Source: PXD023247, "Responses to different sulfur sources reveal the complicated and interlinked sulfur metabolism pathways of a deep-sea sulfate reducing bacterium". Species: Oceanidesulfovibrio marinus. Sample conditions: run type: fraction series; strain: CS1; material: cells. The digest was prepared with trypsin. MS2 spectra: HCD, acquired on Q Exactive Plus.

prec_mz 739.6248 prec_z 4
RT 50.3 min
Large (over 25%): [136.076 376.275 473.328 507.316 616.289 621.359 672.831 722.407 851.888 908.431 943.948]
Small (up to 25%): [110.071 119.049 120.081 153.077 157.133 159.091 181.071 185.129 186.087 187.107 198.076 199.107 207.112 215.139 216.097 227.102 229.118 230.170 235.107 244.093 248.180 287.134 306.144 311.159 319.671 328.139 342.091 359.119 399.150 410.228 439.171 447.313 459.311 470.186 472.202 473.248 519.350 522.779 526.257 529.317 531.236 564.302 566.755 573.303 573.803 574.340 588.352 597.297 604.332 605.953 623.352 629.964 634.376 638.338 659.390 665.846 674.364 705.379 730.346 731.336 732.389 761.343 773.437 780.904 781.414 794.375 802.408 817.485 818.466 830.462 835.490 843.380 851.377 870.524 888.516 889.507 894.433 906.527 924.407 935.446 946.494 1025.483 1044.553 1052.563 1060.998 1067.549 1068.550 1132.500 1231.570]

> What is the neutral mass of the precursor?
With 1.00728 as the proton mass, (m/z − 1.00728) × 4 = 2954.470 Da.

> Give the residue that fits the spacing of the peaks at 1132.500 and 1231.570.
It works out to 99.070, which fits valine (V) (residue mass 99.068).

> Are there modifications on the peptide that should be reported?
Yes. The peptide carries the following: a TMT 6/10/11-plex tag on the N-terminus, carbamidomethylation on C3 and a TMT 6/10/11-plex tag on K22.

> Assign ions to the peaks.
376.275	y1
507.316	y2
621.359	y3
722.407	y4
835.490	y5
906.527	y6
732.389	y17+++
761.343	b5
924.407	b6
531.236	b7++
1132.500	b8
566.755	b8++
1231.570	b9
616.289	b9++
672.831	b10++
730.346	b11++
794.375	b12++
851.888	b13++
908.431	b14++
943.948	b15++
1025.483	b16++
1060.998	b17++
604.332	y3-NH3
705.379	y4-NH3
817.485	y5-H2O
818.466	y5-NH3
888.516	y6-H2O
889.507	y6-NH3
1052.563	y7-NH3
843.380	b13-NH3++
157.133	LA-CO internal
185.129	LA internal
207.112	AY-CO internal
215.139	LT internal
216.097	TN internal
229.118	ID internal
235.107	AY internal
244.093	DQ internal
306.144	AYA internal
359.119	DQD internal
472.202	IDQD internal
110.071	immonium H
136.076	immonium Y
230.170	cleaved tag

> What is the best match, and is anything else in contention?
(+229.16)-ANC(+57.02)GEYHAVIDQDLAYALTNMK(+229.16) [99%]

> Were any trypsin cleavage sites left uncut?
No missed sites.